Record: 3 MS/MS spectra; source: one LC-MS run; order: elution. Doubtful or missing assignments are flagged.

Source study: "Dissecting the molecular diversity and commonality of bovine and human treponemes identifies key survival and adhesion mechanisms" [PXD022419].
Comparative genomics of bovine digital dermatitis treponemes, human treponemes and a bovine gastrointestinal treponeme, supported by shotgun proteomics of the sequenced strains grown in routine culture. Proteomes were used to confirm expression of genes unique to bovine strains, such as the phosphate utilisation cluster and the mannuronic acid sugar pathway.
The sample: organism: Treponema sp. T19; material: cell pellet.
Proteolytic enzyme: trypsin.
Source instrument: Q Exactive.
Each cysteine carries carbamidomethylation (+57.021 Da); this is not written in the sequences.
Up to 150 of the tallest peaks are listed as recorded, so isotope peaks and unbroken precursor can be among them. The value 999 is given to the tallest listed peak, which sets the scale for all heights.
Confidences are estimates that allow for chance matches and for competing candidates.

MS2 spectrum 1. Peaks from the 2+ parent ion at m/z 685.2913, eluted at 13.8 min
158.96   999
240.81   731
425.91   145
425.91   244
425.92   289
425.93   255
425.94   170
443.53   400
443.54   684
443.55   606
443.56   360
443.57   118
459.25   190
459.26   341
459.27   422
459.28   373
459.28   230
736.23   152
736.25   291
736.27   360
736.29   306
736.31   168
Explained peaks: none made
Assignment: unassigned

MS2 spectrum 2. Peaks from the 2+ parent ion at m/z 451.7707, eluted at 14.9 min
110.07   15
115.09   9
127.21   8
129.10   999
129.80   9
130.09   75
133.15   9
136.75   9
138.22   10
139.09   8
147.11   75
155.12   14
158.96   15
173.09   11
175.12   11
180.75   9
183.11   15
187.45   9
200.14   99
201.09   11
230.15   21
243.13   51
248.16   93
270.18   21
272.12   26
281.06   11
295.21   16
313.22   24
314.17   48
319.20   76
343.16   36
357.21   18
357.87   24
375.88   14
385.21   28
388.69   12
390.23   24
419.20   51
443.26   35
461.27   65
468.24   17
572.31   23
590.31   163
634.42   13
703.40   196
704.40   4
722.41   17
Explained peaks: 147.11 y1 +K; 461.27 y4 +DAK; 590.31 y5 +E; 703.40 y6 +I; 200.14 b2 +KA; 313.22 b3 +I; 129.10 y1-H2O; 130.09 y1-NH3; 572.31 y5-H2O; 183.11 b2-NH3; 295.21 b3-H2O; 443.26 parent-NH3^2; 314.17 internal AIE
Assignment: KAIEDAKK (confidence 80%)

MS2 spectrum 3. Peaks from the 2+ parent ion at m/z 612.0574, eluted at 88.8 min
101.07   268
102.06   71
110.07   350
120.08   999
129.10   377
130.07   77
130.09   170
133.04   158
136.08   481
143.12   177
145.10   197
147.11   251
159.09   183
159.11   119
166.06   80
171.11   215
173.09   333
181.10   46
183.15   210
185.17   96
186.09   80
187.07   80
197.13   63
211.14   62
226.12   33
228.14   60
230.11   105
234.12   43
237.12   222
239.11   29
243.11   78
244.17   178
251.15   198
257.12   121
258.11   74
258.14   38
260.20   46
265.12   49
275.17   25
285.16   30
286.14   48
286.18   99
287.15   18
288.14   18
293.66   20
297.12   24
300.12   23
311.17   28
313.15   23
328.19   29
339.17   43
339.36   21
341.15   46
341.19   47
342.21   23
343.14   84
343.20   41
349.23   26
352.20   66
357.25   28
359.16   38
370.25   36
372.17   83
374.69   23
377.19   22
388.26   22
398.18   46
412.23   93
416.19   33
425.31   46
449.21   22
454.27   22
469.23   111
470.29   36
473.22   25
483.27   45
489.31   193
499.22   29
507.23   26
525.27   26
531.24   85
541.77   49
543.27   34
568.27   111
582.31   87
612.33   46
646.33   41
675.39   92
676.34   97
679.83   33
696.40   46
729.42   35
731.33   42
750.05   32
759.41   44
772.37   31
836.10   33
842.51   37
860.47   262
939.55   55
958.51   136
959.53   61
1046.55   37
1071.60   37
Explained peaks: none made
Assignment: unidentified